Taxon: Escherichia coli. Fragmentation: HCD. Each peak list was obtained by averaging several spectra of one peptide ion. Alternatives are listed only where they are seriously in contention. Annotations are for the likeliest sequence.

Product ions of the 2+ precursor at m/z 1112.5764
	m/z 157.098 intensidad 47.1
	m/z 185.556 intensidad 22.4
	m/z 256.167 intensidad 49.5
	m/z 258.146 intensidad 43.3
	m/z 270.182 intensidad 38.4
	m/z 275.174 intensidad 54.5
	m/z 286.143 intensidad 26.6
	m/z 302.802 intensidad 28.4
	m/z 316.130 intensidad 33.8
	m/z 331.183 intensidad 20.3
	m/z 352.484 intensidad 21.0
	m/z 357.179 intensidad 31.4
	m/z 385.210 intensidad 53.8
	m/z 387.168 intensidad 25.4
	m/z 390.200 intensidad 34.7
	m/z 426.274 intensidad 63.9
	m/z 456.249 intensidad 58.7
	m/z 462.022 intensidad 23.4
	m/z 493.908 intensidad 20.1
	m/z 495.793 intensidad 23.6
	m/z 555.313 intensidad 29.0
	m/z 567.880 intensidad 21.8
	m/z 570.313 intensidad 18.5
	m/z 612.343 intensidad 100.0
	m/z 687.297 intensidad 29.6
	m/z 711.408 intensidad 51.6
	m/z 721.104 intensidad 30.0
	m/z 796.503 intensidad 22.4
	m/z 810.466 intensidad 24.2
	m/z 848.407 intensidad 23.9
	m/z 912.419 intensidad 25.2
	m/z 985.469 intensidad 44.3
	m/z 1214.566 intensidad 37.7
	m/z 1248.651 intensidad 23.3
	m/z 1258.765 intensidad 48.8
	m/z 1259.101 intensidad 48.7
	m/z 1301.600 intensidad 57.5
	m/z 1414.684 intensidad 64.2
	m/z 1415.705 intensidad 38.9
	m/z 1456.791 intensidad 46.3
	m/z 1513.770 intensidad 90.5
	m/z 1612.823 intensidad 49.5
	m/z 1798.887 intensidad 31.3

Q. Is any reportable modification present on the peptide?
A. Yes: carbamylation on the N-terminus.

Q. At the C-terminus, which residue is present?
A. K (lysine).

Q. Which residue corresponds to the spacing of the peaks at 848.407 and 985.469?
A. Gap of 137.062 observed, consistent with residue mass 137.059 for histidine (H).

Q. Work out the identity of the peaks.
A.
* 275.174 = y2
* 390.200 = y3
* 848.407 = y7
* 985.469 = y8
* 1214.566 = y10
* 1301.600 = y11
* 1414.684 = y12
* 1513.770 = y13
* 1612.823 = y14
* 1798.887 = y16
* 157.098 = b1
* 256.167 = b2
* 426.274 = b4
* 612.343 = b6
* 711.408 = b7
* 810.466 = b8
* 258.146 = y2-NH3
* 270.182 = int VGI
* 286.143 = int GID
* 357.179 = int IDQ
* 385.210 = int VGID
* 1415.705 = y12 13C

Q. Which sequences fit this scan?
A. [Carbamyl]-IVGIDAVVLSTQHSEEIDQK
Conf.: confident

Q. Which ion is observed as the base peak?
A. m/z 612.343: b6, the first 6 residues (IVGIDA), charge 1+.

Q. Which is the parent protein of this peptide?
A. S-adenosylmethionine synthase (metK, P0A817), residues 178 to 197.